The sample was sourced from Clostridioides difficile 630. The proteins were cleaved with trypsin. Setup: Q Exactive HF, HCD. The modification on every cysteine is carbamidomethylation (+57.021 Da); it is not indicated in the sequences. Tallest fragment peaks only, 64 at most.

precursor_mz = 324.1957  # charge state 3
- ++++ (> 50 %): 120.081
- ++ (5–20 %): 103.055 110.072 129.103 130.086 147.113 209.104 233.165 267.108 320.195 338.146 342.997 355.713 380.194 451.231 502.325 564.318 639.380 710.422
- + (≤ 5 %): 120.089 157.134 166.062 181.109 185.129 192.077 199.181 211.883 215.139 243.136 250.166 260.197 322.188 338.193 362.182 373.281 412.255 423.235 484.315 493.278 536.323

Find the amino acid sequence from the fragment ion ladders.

In neutral form, the 3+ precursor at m/z 324.1957 has a mass of 969.565 Da.

y series, read from the C-terminus, starting from water plus a proton (19.018):
y1 147.113: +128.095 = K
y2 260.197: +113.084 = L/I
y3 373.281: +113.084 = L/I
y4 502.325: +129.044 = E
y5 639.380: +137.055 = H
y6 710.422: +71.042 = A
What is left from the last y ion to MH+: 260.15 = a gap that could be F + L/I

These singly charged ions give only part of the sequence: [gap 260.15]AHELLK. Read L as L or I.

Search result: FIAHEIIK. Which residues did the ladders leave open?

FI weighs 260.152, for the gap of 260.15.
The peptide's calculated mass is 969.565 Da.

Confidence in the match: 99%
Peak labels:
147.113 → y1
260.197 → y2
373.281 → y3
502.325 → y4
639.380 → y5
320.195 → y5²⁺
710.422 → y6
355.713 → y6²⁺
412.255 → y7²⁺
129.103 → y1-H2O
130.086 → y1-NH3
484.315 → y4-H2O
233.165 → a2
157.134 → IA-CO internal
181.109 → AH-CO internal
185.129 → IA internal
209.104 → AH internal
215.139 → EI-CO internal
243.136 → EI internal
267.108 → HE internal
322.188 → IAH internal
338.146 → AHE internal
362.182 → HEI-H2O internal
380.194 → HEI internal
451.231 → IAHE internal
493.278 → HEII internal
110.072 → imm(H)
120.081 → imm(F)